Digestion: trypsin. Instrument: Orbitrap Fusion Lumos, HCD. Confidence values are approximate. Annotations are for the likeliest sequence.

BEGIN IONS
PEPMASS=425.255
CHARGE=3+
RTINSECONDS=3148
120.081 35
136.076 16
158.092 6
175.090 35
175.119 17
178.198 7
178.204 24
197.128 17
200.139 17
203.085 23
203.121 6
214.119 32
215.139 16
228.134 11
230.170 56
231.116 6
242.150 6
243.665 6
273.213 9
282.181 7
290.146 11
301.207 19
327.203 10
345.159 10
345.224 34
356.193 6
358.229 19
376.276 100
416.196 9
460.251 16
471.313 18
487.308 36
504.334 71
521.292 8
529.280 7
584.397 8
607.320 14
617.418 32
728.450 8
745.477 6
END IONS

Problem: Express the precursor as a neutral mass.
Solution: By the relation M = (m/z − 1.00728) × 3, M is 1272.743 Da.

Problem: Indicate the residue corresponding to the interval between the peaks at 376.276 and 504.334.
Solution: Gap 128.058: glutamine (Q), residue mass 128.059.

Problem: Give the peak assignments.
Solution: a2 at 175.090; NL-CO internal at 200.139; b2 at 203.085; MV-CO internal at 203.121; VN internal at 214.119; NL internal at 228.134; whole tag at 230.170; MV internal at 231.116; LQ internal at 242.150; VNL internal at 327.203; MVN internal at 345.159; NLQ internal at 356.193; y1 at 376.276; b4 at 416.196; y2-NH3 at 487.308; y2 at 504.334; b5 at 529.280; y3 at 617.418; y4-NH3 at 728.450; y4 at 745.477

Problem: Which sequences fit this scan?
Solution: AMVNLQIQK[TMT6plex] - 99%

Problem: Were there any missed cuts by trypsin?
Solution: No site was missed.